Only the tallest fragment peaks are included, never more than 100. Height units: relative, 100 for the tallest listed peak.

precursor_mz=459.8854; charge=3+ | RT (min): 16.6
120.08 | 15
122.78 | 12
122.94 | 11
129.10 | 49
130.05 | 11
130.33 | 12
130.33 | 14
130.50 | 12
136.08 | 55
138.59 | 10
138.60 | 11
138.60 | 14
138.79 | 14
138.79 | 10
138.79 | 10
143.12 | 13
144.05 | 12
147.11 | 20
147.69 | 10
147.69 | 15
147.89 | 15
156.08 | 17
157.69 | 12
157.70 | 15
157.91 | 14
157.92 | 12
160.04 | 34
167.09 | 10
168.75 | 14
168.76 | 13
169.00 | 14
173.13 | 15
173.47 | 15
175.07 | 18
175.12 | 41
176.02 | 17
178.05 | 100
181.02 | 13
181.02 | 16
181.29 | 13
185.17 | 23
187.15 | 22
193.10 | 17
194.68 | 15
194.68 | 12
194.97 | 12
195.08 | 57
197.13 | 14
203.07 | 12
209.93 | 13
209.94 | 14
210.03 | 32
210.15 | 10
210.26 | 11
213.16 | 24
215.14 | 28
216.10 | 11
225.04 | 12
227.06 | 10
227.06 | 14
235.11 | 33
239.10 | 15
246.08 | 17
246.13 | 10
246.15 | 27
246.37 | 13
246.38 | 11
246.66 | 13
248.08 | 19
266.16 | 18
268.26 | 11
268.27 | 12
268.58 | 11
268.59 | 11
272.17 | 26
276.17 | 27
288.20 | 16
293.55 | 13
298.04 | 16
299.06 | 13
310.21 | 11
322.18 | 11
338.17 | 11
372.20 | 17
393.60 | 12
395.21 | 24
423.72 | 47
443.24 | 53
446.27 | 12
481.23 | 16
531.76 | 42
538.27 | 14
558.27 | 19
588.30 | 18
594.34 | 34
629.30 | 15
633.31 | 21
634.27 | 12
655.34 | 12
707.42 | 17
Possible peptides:
* DSLTDGRPMETR | 0.90
Modifications: none; Monoisotopic mass: 1376.6354 Da; Error: -0.8 ppm; Cleavages seen: 8 of 11; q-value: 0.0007; Source protein: Nitrite oxidoreductase subunit B (narH, Q1PZD5); Position in protein: 246-257; Taxon: Kuenenia stuttgartiensis; Stretches of unproven order: D1-S2, P8-E10
Peak annotations: {"y2++": 138.59, "a2": 175.07, "y1": 175.12, "b2": 203.07, "y2": 276.17, "y6++": 395.21, "y7++": 423.72, "y8++": 481.23, "y9++": 531.76, "y10++": 588.30, "y5": 633.31}

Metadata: Sample: Candidatus Kuenenia stuttgartensis. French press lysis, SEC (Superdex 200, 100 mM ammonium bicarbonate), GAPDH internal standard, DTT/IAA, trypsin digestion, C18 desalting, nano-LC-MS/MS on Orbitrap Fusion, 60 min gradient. Digestion of the proteins employed trypsin. Run on Orbitrap Fusion, fragmented with HCD.